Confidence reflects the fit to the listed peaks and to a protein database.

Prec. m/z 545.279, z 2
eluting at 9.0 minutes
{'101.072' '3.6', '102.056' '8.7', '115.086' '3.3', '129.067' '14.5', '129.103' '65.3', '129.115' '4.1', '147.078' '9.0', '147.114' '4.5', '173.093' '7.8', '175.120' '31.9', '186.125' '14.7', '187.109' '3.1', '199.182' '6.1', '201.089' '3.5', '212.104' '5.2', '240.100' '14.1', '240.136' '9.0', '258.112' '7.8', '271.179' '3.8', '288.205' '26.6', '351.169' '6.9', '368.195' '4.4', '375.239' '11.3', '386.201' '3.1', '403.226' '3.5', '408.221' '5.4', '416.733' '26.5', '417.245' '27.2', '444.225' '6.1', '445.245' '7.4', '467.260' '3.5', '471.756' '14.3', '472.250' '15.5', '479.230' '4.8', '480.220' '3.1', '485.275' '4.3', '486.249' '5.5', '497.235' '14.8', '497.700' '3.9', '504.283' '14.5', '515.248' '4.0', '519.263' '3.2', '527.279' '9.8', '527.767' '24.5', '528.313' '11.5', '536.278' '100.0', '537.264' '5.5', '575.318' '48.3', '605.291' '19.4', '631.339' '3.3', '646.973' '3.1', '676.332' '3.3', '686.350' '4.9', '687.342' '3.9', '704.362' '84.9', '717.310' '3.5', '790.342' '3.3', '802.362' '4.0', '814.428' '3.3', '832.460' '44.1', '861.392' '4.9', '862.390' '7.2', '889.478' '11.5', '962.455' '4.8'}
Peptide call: AEGKVSDDLR
How sure: good
Intensity explained: 54% | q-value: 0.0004 | Protein match: Bifunctional purine biosynthesis protein PurH (purH, A0A1M6IV41) | Residues: 155-164 | Termini: one end was not made by the enzyme | Order not shown by the fragments: A1-E2, S6-D7
Marked peaks: 102.056 immonium E, 129.115 immonium R, 173.093 a2, 175.120 y1, 186.125 GK internal, 187.109 VS internal, 201.089 b2, 240.100 b3-H2O, 258.112 b3, 271.179 y2-NH3, 288.205 y2, 368.195 b4-H2O, 386.201 b4, 403.226 y3, 408.221 y7-NH3++, 416.733 y7++, 445.245 y8++, 467.260 b5-H2O, 485.275 b5, 536.278 parent-H2O++, 605.291 y5, 686.350 y6-H2O, 687.342 b7, 704.362 y6, 802.362 b8, 832.460 y7, 889.478 y8

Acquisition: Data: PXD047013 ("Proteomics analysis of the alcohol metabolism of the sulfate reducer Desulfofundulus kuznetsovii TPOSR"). Species: Desulfofundulus sp. TPOSR. The sample: strain: TPOSR (DSM 110707); genome: GCF_011393055.1; material: cells; time: mid-exponential phase. Digestion was done with trypsin. Instrument: Orbitrap Exploris 480 (fragmentation by HCD).